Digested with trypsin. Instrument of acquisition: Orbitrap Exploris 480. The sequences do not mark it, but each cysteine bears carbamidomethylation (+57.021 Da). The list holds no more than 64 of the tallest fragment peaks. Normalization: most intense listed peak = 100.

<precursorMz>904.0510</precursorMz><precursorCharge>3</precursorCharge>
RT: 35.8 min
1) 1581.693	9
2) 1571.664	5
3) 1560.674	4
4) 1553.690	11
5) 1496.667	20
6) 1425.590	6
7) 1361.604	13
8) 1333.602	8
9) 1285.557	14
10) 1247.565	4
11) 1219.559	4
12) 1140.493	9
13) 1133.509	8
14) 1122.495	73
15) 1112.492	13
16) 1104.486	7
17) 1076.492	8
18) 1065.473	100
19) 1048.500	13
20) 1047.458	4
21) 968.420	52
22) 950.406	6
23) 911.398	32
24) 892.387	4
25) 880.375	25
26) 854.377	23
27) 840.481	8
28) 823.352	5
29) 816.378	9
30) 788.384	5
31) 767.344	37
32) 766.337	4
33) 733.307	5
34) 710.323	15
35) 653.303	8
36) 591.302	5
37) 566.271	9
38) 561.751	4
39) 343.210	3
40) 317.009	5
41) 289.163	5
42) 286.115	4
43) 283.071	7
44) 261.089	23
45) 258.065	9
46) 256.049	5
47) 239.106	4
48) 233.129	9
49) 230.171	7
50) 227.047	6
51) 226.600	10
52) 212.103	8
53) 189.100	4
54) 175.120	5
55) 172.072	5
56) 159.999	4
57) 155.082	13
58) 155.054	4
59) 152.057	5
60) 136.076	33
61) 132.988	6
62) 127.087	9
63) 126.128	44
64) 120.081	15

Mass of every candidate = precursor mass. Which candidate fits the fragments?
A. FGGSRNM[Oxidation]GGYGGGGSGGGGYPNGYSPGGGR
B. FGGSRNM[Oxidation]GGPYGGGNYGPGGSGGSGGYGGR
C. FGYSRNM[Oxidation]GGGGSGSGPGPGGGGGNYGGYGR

Candidate B.

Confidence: confident, 99%
Peak annotations: 1065.473 [y13], 1122.495 [y14], 968.420 [y12], 767.344 [y9], 136.076 [immonium Y], 911.398 [y11], 880.375 [b9], 854.377 [y10], 120.081 [immonium F], 710.323 [y8], 1285.557 [y15], 1112.492 [a11], 155.082 [int. GP], 1361.604 [b15-CH4SO], 1140.493 [b11], 566.271 [y6], 1581.693 [b17-CH4SO], 127.087 [int. GP-CO], 816.378 [b9-CH4SO], 653.303 [y7], 212.103 [int. GGP], 1076.492 [b11-CH4SO], 1133.509 [b12-CH4SO], 1104.486 [y14-H2O], 1425.590 [b15], 950.406 [y12-H2O], 172.072 [int. GN], 823.352 [b8], 175.120 [y1], 289.163 [y3], 1247.565 [b14-CH4SO], 1047.458 [y13-H2O], 561.751 [y14^2], 766.337 [b7], 286.115 [int. GGGN]